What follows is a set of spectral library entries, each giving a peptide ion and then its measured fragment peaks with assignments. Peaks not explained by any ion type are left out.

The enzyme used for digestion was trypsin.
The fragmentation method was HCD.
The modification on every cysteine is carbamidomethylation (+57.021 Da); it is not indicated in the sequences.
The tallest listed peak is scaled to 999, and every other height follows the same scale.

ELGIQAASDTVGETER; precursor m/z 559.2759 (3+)
```
Peak: 141.065, Intensity: 12 <internal AS-H2O>
Peak: 143.118, Intensity: 75 <internal LG-CO>
Peak: 158.092, Intensity: 11 <y1-NH3>
Peak: 159.077, Intensity: 13 <internal AS>
Peak: 171.112, Intensity: 14 <internal LG>
Peak: 173.128, Intensity: 115 <internal TV-CO>
Peak: 175.119, Intensity: 102 <y1>
Peak: 187.071, Intensity: 23 <internal GE>
Peak: 200.103, Intensity: 25 <internal QA>
Peak: 201.123, Intensity: 74 <internal TV>
Peak: 203.066, Intensity: 11 <internal SD>
Peak: 215.139, Intensity: 129 <a2>
Peak: 225.123, Intensity: 65 <b2-H2O>
Peak: 231.097, Intensity: 25 <internal ET>
Peak: 242.150, Intensity: 52 <internal IQ>
Peak: 243.133, Intensity: 11 <b2>
Peak: 271.140, Intensity: 24 <internal QAA>
Peak: 286.104, Intensity: 43 <internal SDT-H2O>
Peak: 286.140, Intensity: 30 <internal VGE>
Peak: 287.135, Intensity: 27 <y2-NH3>
Peak: 299.171, Intensity: 40 <internal GIQ>
Peak: 300.156, Intensity: 34 <b3>
Peak: 304.114, Intensity: 28 <internal SDT>
Peak: 304.161, Intensity: 12 <y2>
Peak: 370.210, Intensity: 22 <internal GIQA>
Peak: 387.195, Intensity: 12 <y3-H2O>
Peak: 388.184, Intensity: 25 <y3-NH3>
Peak: 395.229, Intensity: 62 <b4-H2O>
Peak: 405.209, Intensity: 140 <y3>
Peak: 516.246, Intensity: 11 <y4-H2O>
Peak: 523.287, Intensity: 61 <b5-H2O>
Peak: 534.251, Intensity: 81 <y4>
Peak: 541.300, Intensity: 38 <b5>
Peak: 573.257, Intensity: 40 <y5-H2O>
Peak: 574.247, Intensity: 54 <y5-NH3>
Peak: 591.273, Intensity: 999 <y5>
Peak: 594.328, Intensity: 80 <b6-H2O>
Peak: 612.330, Intensity: 42 <b6>
Peak: 665.366, Intensity: 14 <b7-H2O>
Peak: 683.376, Intensity: 32 <b7>
Peak: 690.340, Intensity: 192 <y6>
Peak: 791.388, Intensity: 92 <y7>
Peak: 888.411, Intensity: 10 <y8-H2O>
Peak: 906.410, Intensity: 48 <y8>
Peak: 968.468, Intensity: 34 <b10-H2O>
Peak: 975.443, Intensity: 36 <y9-H2O>
Peak: 993.447, Intensity: 88 <y9>
Peak: 1046.469, Intensity: 23 <y10-H2O>
Peak: 1064.484, Intensity: 14 <y10>
```
ID confidence: almost certain

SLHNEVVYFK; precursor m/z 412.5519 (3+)
```
Peak: 147.113, Intensity: 588 <y1>
Peak: 171.149, Intensity: 13 <internal VV-CO>
Peak: 173.129, Intensity: 200 <a2>
Peak: 183.113, Intensity: 31 <b2-H2O>
Peak: 199.145, Intensity: 17 <internal VV>
Peak: 201.123, Intensity: 35 <b2>
Peak: 223.156, Intensity: 16 <internal LH-CO>
Peak: 226.082, Intensity: 27 <internal NE-H2O>
Peak: 226.617, Intensity: 13 <b4(2+)>
Peak: 235.144, Intensity: 246 <internal VY-CO>
Peak: 244.093, Intensity: 57 <internal NE>
Peak: 251.150, Intensity: 104 <internal LH>
Peak: 252.109, Intensity: 241 <internal HN>
Peak: 263.139, Intensity: 250 <internal VY>
Peak: 276.171, Intensity: 141 <y2-H2O>
Peak: 282.625, Intensity: 23 <b5-NH3(2+)>
Peak: 283.145, Intensity: 363 <internal YF-CO>
Peak: 291.138, Intensity: 81 <b5(2+)>
Peak: 294.182, Intensity: 999 <y2>
Peak: 311.140, Intensity: 75 <internal YF>
Peak: 320.172, Intensity: 192 <b3-H2O>
Peak: 338.182, Intensity: 350 <b3>
Peak: 343.162, Intensity: 32 <internal NEV>
Peak: 363.142, Intensity: 123 <internal HNE-H2O>
Peak: 365.192, Intensity: 72 <internal LHN>
Peak: 381.153, Intensity: 228 <internal HNE>
Peak: 381.199, Intensity: 38 <b7-H2O(2+)>
Peak: 410.209, Intensity: 29 <internal VYF>
Peak: 424.231, Intensity: 20 <a4>
Peak: 434.216, Intensity: 66 <b4-H2O>
Peak: 435.204, Intensity: 62 <b4-NH3>
Peak: 452.226, Intensity: 342 <b4>
Peak: 457.245, Intensity: 650 <y3>
Peak: 480.223, Intensity: 67 <internal HNEV>
Peak: 494.239, Intensity: 61 <internal LHNE>
Peak: 518.269, Intensity: 33 <y8(2+)>
Peak: 518.771, Intensity: 34 <y8(2+)+i>
Peak: 553.274, Intensity: 156 <a5>
Peak: 556.314, Intensity: 560 <y4>
Peak: 563.262, Intensity: 78 <b5-H2O>
Peak: 581.269, Intensity: 831 <b5>
Peak: 655.386, Intensity: 29 <y5>
Peak: 662.326, Intensity: 63 <b6-H2O>
Peak: 680.340, Intensity: 212 <b6>
```
ID confidence: almost certain

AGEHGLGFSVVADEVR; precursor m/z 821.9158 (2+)
```
Peak: 167.092, Intensity: 26 <internal HG-CO>
Peak: 175.119, Intensity: 198 <y1>
Peak: 195.088, Intensity: 83 <internal HG>
Peak: 249.096, Intensity: 38 <internal EH-H2O>
Peak: 267.110, Intensity: 81 <internal EH>
Peak: 274.187, Intensity: 344 <y2>
Peak: 324.128, Intensity: 117 <internal GEH>
Peak: 367.172, Intensity: 297 <a4>
Peak: 377.158, Intensity: 37 <b4-H2O>
Peak: 395.166, Intensity: 391 <b4>
Peak: 403.229, Intensity: 370 <y3>
Peak: 424.196, Intensity: 131 <a5>
Peak: 452.188, Intensity: 611 <b5>
Peak: 518.255, Intensity: 68 <y4>
Peak: 537.280, Intensity: 240 <a6>
Peak: 547.263, Intensity: 42 <b6-H2O>
Peak: 565.272, Intensity: 330 <b6>
Peak: 589.297, Intensity: 85 <y5>
Peak: 622.293, Intensity: 178 <b7>
Peak: 684.355, Intensity: 72 <y13-H2O(2+)>
Peak: 688.367, Intensity: 201 <y6>
Peak: 693.364, Intensity: 511 <y13(2+)>
Peak: 769.362, Intensity: 76 <b8>
Peak: 787.420, Intensity: 170 <y7>
Peak: 812.897, Intensity: 246 <precursor-H2O(2+)>
Peak: 838.387, Intensity: 59 <b9-H2O>
Peak: 874.466, Intensity: 355 <y8>
Peak: 1021.532, Intensity: 284 <y9>
Peak: 1078.549, Intensity: 959 <y10>
Peak: 1191.641, Intensity: 321 <y11>
Peak: 1248.658, Intensity: 999 <y12>
Peak: 1369.642, Intensity: 53 <b14>
```
ID confidence: almost certain